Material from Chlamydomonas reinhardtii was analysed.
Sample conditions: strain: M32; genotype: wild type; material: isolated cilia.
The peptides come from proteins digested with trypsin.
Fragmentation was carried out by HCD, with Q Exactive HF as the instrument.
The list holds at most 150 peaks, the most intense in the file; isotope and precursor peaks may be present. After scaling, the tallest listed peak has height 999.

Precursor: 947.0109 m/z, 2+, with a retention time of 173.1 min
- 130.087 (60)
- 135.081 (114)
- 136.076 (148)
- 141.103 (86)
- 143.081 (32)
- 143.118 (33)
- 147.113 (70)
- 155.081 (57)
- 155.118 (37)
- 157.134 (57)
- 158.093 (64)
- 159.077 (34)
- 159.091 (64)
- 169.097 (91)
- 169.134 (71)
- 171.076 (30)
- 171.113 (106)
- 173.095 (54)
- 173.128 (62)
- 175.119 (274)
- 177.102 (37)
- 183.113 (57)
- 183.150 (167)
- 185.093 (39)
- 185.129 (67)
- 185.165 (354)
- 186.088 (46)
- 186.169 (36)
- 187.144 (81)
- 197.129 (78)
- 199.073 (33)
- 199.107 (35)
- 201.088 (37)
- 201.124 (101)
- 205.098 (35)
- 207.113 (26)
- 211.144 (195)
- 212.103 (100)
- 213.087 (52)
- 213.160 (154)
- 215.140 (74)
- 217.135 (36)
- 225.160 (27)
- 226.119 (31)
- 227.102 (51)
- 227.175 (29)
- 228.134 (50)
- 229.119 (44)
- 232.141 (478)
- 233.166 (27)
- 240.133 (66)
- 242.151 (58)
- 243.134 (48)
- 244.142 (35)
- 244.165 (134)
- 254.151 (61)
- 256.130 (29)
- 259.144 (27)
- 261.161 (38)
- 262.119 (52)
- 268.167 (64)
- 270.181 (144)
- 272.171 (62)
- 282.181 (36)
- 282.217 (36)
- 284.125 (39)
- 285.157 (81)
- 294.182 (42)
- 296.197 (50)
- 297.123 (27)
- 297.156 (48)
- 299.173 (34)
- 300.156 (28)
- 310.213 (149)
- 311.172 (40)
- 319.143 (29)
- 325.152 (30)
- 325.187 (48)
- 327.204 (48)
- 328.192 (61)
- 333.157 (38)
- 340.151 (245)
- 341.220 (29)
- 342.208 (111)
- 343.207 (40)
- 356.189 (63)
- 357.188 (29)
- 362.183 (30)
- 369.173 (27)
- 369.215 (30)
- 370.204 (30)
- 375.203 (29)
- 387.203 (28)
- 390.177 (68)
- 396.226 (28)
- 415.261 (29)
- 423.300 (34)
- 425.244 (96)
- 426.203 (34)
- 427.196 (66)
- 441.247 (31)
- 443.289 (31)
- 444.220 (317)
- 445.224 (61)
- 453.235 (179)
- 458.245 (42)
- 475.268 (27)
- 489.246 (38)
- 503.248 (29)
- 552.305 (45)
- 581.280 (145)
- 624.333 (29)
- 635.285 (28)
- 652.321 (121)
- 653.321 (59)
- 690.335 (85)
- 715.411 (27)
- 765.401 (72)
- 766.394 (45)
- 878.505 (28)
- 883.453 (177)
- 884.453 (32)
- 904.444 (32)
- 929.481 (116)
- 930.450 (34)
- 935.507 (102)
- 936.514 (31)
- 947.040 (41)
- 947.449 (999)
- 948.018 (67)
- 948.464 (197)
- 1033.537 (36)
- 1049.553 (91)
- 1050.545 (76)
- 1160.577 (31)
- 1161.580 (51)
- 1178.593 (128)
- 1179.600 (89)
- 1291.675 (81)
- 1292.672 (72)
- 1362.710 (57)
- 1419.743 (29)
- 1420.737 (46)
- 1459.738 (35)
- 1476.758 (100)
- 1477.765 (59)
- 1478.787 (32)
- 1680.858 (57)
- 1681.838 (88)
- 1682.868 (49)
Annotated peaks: y(1) (175.12), y(2) (232.14), y(4) (444.22), y(5) (581.28), y(6) (652.32), y(7) (765.40), y(9) (935.51), y(10) (1049.55), y(11) (1178.59), y(12) (1291.68), y(13) (1362.71), y(14) (1419.74), y(15) (1476.76), y(17) (1680.86), b(2) (213.16), b(3) (270.18), b(8) (715.41), y(1)-NH3 (158.09), y(4)-NH3 (427.20), y(6)-NH3 (635.29), y(11)-H2O (1160.58), y(15)-NH3 (1459.74), a(2) (185.17), internal GGA (186.09), internal GAI (242.15), internal GFG (262.12), internal NGL (285.16), internal GGAI (299.17), internal GFGG (319.14), internal FGGA (333.16), internal IGFG (375.20), a(2) iso1 (186.17), y(4) iso1 (445.22), y(6) iso1 (653.32), y(9) iso1 (936.51), y(11) iso1 (1179.60), y(12) iso1 (1292.67), y(14) iso1 (1420.74), y(15) iso1 (1477.77)
Top candidate: VIGFGGAIENGLIAHPDGR (99%)
Modified residues: none
Formula: C84H133N25O25
Calculated monoisotopic mass: 1891.9904 Da
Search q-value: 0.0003
Measured neutral mass: 1892.007 Da
Peptide ends: one end was not made by the enzyme
Stretches of unproven order: V1-I2, G11-L12, P16-D17